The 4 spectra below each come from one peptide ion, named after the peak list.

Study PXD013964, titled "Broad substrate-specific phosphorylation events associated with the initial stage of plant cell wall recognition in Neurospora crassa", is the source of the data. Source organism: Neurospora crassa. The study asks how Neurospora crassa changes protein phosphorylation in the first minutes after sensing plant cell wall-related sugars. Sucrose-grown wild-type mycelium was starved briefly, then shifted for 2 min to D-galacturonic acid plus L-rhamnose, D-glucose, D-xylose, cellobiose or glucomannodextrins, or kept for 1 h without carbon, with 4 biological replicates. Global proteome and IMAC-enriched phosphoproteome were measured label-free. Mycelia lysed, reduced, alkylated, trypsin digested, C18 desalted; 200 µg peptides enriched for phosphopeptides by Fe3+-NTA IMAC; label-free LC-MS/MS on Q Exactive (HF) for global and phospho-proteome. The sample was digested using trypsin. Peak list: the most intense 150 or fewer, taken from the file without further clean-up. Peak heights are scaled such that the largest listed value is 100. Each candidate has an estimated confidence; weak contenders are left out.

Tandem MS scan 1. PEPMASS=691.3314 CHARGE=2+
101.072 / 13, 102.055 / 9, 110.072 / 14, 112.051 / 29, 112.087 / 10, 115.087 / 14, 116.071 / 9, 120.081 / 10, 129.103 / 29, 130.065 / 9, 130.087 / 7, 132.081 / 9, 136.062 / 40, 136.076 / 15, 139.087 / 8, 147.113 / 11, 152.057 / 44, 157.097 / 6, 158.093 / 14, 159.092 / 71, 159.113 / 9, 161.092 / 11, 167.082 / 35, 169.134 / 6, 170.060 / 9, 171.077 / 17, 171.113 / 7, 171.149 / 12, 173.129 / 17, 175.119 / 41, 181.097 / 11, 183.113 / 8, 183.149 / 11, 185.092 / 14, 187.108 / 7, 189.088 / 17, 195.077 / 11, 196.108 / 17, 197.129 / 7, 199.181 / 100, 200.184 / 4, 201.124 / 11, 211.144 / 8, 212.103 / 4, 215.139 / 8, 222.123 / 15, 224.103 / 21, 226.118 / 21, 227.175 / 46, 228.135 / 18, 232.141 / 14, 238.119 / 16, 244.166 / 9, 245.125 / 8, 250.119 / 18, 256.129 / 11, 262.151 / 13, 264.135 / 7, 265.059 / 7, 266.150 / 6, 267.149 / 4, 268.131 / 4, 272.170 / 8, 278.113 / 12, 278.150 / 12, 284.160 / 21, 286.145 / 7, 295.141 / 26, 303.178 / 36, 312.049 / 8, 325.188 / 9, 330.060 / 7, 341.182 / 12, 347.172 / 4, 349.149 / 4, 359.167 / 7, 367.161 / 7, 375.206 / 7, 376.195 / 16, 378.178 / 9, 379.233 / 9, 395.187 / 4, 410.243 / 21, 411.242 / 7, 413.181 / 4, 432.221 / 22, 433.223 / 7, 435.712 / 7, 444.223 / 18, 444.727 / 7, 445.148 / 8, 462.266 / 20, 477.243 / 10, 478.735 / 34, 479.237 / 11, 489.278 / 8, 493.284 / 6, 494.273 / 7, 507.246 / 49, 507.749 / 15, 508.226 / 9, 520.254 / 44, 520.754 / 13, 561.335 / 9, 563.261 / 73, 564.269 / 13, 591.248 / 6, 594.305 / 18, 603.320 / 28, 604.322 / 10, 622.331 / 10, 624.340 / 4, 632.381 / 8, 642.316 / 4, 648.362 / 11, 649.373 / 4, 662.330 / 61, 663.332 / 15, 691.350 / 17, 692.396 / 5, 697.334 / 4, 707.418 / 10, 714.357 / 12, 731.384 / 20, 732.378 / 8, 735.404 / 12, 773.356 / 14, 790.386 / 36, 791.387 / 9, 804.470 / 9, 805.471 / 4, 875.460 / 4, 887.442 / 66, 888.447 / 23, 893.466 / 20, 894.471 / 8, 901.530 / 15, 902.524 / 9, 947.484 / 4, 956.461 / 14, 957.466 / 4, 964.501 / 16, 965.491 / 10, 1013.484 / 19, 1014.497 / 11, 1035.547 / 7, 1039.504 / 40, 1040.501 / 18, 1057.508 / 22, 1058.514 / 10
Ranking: {"ILTS[Phospho]PQVMEAGR": 0.99}
Interpreted peaks:
imm(Q) 101.072
imm(E) 102.055
imm(R-NH3) 112.087
y1-NH3 158.093
y1 175.119
a2 199.181
a2 iso1 200.184
b2 227.175
y2 232.141
y3 303.178
PQV internal 325.188
y4 432.221
y4 iso1 433.223
y8-NH3²⁺ 435.712
y8²⁺ 444.223
y8²⁺ iso1 444.727
y9-H3PO4²⁺ 478.735
y9-H3PO4²⁺ iso1 479.237
y5 563.261
y5 iso1 564.269
y6 662.330
y6 iso1 663.332
y7-NH3 773.356
y7 790.386
y7 iso1 791.387
y8 887.442
y8 iso1 888.447
y9-H3PO4 956.461
y9-H3PO4 iso1 957.466
y10-H3PO4 1057.508
y10-H3PO4 iso1 1058.514

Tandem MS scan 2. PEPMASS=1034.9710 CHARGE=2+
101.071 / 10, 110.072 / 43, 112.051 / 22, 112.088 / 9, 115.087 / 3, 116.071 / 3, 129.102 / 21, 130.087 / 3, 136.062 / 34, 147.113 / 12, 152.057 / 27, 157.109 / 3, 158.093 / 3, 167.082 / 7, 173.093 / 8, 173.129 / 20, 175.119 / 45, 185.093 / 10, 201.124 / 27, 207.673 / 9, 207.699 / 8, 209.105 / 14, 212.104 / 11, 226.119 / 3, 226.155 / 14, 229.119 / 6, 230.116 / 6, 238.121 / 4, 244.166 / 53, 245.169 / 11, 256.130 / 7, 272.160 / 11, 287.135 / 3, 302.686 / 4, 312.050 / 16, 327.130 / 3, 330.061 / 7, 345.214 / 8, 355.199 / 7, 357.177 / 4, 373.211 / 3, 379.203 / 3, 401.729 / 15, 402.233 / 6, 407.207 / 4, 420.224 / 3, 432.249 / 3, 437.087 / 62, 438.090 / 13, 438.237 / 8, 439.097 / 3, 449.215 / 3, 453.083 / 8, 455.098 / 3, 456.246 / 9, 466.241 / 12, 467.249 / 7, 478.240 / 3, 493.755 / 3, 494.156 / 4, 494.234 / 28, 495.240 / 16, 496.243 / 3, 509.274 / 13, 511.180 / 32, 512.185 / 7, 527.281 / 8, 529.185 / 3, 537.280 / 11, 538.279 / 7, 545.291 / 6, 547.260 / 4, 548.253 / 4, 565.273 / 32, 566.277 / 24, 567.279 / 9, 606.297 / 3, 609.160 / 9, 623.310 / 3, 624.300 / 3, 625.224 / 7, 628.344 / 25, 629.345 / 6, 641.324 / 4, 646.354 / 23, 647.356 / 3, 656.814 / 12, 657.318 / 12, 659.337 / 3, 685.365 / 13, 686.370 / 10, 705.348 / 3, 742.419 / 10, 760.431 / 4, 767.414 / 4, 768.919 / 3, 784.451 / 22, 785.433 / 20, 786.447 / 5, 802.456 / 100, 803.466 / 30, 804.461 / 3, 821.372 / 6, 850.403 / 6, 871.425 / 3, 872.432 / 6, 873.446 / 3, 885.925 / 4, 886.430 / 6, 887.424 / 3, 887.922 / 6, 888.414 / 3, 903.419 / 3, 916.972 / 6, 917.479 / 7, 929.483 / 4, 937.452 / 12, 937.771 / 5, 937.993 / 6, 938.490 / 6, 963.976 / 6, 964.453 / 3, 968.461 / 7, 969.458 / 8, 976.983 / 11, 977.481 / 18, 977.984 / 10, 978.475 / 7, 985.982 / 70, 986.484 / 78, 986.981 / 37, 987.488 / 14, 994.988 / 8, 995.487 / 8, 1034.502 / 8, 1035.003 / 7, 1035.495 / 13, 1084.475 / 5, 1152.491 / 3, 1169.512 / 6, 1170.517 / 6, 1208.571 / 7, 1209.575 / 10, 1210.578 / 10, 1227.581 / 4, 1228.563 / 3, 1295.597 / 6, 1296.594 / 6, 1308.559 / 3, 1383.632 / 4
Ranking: {"SLATTANPNDS[Phospho]DPSSSLRR": 0.90}
Interpreted peaks:
imm(R-NH3) 112.088
y1-H2O 157.109
y1-NH3 158.093
a2 173.129
y1 175.119
b2 201.124
a3 244.166
a3 iso1 245.169
b3 272.160
TAN internal 287.135
PND internal 327.130
a4 345.214
b4-H2O 355.199
b4 373.211
b5-H2O 456.246
y9-H3PO4²⁺ 493.755
b6-H2O 527.281
b6 545.291
PNDS[Phospho]D internal 609.160
PSSSLR internal 628.344
PSSSLR internal iso1 629.345
b7-H2O 641.324
y12-H3PO4²⁺ 656.814
y12-H3PO4²⁺ iso1 657.318
b7 659.337
y7-H2O 784.451
y7-NH3 785.433
y7 802.456
y7 iso1 803.466
y16-H3PO4²⁺ 850.403
y17-H3PO4²⁺ 885.925
y17-H3PO4²⁺ iso1 886.430
precursor-H3PO4²⁺ 985.982
precursor-H3PO4²⁺ iso1 986.484
precursor-H3PO4²⁺ iso2 986.981
precursor-H3PO4²⁺ iso3 987.488
y9 1084.475
b12-H3PO4 1169.512
b12-H3PO4 iso1 1170.517

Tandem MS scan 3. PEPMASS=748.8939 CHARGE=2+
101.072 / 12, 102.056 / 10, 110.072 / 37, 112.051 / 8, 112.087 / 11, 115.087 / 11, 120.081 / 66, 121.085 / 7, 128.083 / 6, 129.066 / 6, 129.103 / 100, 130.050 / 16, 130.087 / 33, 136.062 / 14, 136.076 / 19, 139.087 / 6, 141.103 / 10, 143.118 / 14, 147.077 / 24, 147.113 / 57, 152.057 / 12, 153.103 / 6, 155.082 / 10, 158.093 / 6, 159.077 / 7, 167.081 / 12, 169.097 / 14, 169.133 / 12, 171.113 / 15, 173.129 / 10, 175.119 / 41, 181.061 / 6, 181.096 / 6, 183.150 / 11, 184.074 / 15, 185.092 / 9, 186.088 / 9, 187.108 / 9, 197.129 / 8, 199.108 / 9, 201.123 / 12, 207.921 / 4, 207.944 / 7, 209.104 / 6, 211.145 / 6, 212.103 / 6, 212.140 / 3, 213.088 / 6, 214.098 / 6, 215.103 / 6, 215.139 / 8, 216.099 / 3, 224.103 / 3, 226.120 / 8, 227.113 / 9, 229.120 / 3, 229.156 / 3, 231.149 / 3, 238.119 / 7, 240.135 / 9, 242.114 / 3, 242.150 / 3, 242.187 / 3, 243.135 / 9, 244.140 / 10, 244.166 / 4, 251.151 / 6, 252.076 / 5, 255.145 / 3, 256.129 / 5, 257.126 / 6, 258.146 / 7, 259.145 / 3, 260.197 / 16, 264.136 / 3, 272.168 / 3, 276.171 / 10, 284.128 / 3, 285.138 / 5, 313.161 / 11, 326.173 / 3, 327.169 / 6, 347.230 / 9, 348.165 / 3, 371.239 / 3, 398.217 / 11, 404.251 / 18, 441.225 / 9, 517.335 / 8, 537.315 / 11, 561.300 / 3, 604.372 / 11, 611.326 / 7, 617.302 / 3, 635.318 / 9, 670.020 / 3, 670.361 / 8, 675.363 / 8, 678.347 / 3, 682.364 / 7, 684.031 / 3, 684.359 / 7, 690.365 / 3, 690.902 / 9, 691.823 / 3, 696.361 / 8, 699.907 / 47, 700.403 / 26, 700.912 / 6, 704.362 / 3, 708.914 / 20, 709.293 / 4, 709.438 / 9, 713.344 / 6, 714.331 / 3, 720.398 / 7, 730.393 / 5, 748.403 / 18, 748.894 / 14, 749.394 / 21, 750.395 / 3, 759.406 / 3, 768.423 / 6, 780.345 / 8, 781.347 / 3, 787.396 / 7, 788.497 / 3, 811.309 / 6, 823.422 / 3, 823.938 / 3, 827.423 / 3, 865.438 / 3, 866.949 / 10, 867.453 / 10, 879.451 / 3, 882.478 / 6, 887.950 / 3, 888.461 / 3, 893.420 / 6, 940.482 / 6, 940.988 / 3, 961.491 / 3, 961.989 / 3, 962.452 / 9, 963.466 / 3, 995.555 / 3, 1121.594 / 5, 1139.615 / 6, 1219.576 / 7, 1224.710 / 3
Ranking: {"SRS[Phospho]QGLALSLGSLK": 0.95}
Interpreted peaks:
imm(Q) 101.072
imm(R-NH3) 112.087
y1-H2O 129.103
y1-NH3 130.087
y1 147.113
b2-NH3 227.113
SLG-H2O internal 240.135
GLA internal 242.150
y2-H2O 242.187
b2 244.140
SLG internal 258.146
y2 260.197
b3-H3PO4 313.161
y3 347.230
y4 404.251
b4-H3PO4 441.225
y5 517.335
y6 604.372
b6-H3PO4 611.326
b7-H3PO4 682.364
precursor-H3PO4²⁺ 699.907
precursor-H3PO4²⁺ iso1 700.403
b6 709.293
precursor²⁺ 748.894
precursor²⁺ iso1 749.394
b7 780.345
b7 iso1 781.347
y8 788.497
b9-H3PO4 882.478
b8 893.420
b9-H2O 962.452
b10-H3PO4 995.555
b12-H3PO4 1139.615
b12-H2O 1219.576

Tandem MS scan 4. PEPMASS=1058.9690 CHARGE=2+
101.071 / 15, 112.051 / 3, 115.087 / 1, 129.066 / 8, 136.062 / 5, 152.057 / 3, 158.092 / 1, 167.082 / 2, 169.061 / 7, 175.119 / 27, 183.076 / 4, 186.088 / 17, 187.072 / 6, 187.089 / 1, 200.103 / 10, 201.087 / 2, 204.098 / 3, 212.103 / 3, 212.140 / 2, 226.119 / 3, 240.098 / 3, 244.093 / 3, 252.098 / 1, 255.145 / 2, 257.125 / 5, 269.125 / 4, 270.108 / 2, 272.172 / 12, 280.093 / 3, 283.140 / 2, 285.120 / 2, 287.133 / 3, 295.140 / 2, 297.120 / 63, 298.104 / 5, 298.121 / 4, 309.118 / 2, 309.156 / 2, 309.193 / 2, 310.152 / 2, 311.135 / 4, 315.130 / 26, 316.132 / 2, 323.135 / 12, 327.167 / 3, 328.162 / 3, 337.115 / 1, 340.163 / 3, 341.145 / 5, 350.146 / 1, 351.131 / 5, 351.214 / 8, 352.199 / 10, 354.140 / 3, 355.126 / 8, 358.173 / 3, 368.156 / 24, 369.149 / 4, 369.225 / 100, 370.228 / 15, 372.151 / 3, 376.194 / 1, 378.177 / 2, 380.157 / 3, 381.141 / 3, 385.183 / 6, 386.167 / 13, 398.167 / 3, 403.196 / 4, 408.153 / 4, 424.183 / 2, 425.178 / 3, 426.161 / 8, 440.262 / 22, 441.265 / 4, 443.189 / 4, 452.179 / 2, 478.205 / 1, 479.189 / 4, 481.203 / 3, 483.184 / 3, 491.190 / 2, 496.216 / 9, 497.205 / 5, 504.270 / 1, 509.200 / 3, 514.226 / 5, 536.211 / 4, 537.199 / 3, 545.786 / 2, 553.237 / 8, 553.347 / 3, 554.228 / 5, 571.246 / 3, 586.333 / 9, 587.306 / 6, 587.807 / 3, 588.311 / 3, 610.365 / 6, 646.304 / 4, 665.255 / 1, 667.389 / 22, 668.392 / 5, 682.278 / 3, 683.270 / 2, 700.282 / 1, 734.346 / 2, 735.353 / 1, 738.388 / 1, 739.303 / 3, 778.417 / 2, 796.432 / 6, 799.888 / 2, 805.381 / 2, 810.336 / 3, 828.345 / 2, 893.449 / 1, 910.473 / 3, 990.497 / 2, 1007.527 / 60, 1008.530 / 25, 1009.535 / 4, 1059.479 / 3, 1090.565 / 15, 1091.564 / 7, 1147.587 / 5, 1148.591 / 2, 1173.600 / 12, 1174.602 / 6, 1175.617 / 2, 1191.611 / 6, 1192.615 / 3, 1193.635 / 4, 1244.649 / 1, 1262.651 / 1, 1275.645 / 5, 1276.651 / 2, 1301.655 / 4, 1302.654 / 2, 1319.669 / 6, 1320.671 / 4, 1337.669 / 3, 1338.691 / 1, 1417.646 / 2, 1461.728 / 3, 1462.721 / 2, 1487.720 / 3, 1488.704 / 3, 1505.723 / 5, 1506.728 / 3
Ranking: {"EGQAQGEGATT[Phospho]PNEGGLAPPR": 0.95}
Interpreted peaks:
imm(Q) 101.071
GA internal 129.066
y1-NH3 158.092
b2-H2O 169.061
y1 175.119
GQ internal 186.088
b2 187.072
GQ internal iso1 187.089
QA internal 200.103
PN internal 212.103
NE internal 244.093
y2-NH3 255.145
GQA internal 257.125
y2 272.172
a3 287.133
b3-H2O 297.120
b3-NH3 298.104
b3-H2O iso1 298.121
b3 315.130
b3 iso1 316.132
PNE-H2O internal 323.135
QAQ internal 328.162
PNE internal 341.145
y3-H2O 351.214
y3-NH3 352.199
a4 358.173
b4-H2O 368.156
y3 369.225
y3 iso1 370.228
QGEG internal 372.151
GQAQ internal 385.183
b4 386.167
PNEG internal 398.167
y4 440.262
y4 iso1 441.265
b5-H2O 496.216
y10²⁺ 504.270
b5 514.226
y11-H3PO4²⁺ 545.786
b6-H2O 553.237
y5 553.347
b6 571.246
y6 610.365
y7 667.389
y7 iso1 668.392
b7-H2O 682.278
b7-NH3 683.270
b8-H2O 739.303
y8-H2O 778.417
y8 796.432
b9-H2O 810.336
b9 828.345
y9-NH3 893.449
y9 910.473
y10-NH3 990.497
y10 1007.527
y10 iso1 1008.530
y10 iso2 1009.535
y11-H3PO4 1090.565
y11-H3PO4 iso1 1091.564
y12-H3PO4 1191.611
y12-H3PO4 iso1 1192.615
y13-H3PO4 1262.651
y14-H3PO4 1319.669
y14-H3PO4 iso1 1320.671
y14 1417.646
y16-H3PO4 1505.723
y16-H3PO4 iso1 1506.728